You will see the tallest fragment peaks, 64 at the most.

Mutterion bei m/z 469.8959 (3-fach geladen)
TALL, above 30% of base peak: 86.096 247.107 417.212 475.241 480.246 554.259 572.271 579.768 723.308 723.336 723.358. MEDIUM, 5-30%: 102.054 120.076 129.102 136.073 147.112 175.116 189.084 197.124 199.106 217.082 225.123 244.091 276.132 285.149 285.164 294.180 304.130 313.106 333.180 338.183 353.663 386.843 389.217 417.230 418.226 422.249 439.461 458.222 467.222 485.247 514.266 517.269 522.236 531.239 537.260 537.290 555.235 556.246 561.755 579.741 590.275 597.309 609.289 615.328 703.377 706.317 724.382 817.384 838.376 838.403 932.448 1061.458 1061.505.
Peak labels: 147.112 is y1 +K; 333.180 is y3 +GE; 480.246 is y4 +F; 609.289 is y5 +E; 723.336 is y6 +N; 572.271 is b5; 129.102 is y1-H2O; 706.317 is y6-NH3; 225.123 is b2-NH3; 467.222 is b4-H2O; 554.259 is b5-H2O; 555.235 is b5-NH3; 86.096 is Imm-L/I; 102.054 is Imm-E
Proposed sequence: QLENSLNEFGEK - 99%
Modifications: none | Elemental formula: C60H94N16O23 | Explained intensity: 32% | Cleavages seen: 6 of 11 | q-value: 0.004 | Protein match: Threonine--tRNA ligase 1, cytoplasmic (TARS1, P26639) | Residues: 518-529 | Neutral mass: 1406.666 Da

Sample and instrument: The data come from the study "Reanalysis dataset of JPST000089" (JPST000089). The sample originates from Homo sapiens. Conditions of this sample: strain: TIG-120; material: dermal fibroblast cells. Proteolytic enzyme: trypsin. Run on TripleTOF 5600.